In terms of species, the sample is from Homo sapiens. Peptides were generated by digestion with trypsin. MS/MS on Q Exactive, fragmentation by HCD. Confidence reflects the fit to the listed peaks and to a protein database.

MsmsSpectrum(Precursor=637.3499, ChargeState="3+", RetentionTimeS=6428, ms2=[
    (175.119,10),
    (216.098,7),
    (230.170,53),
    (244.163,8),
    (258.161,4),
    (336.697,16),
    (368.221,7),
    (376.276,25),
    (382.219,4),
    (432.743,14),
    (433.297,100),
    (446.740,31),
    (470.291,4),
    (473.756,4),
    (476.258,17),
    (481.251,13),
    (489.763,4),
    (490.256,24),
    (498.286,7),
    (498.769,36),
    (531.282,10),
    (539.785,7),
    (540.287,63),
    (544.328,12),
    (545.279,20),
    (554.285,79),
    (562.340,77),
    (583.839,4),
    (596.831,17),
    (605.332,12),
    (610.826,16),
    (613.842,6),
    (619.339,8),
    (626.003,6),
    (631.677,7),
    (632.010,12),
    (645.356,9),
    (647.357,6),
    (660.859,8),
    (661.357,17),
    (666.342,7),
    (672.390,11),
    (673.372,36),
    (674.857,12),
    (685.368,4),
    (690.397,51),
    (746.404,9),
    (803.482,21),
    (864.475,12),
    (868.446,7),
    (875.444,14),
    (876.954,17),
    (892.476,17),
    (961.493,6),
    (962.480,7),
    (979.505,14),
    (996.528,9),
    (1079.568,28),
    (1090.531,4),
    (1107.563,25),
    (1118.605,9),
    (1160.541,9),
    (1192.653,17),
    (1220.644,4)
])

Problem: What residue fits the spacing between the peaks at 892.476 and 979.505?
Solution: Spacing 87.029 -> serine (S), residue mass 87.032.

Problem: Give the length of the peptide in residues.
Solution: It contains 12 residues.

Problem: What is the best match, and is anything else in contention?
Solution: (+229.16)-REFTESQLQEGK(+229.16) 0.99

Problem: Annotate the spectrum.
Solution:
y1: 376.276
y2: 433.297
y3: 562.340
y4: 690.397
y5: 803.482
b2++: 258.161
b4++: 382.219
b5: 892.476
b5++: 446.740
b6: 979.505
b6++: 490.256
b7: 1107.563
b7++: 554.285
b8: 1220.644
b8++: 610.826
b9++: 674.857
y3-H2O: 544.328
y4-H2O: 672.390
y4-NH3: 673.372
y4-H2O++: 336.697
b2-NH3: 498.286
b3-NH3: 645.356
b4-NH3: 746.404
b5-NH3: 875.444
b6-H2O: 961.493
b6-NH3: 962.480
b6-H2O++: 481.251
b7-NH3: 1090.531
b7-H2O++: 545.279
b9-NH3++: 666.342
a5: 864.475
a7: 1079.568
a8: 1192.653
parent-NH3+++: 631.677
internal SQ: 216.098
tag ion: 230.170
parent-NH3+++ iso1: 632.010

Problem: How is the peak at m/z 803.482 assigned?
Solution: What appears at m/z 803.482 is y5, namely the last 5 residues (LQEGK), charge 1+.

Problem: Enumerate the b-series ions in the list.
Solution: b2, b4, b5, b6, b7, b8 and b9.

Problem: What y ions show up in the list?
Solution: y1, y2, y3, y4 and y5.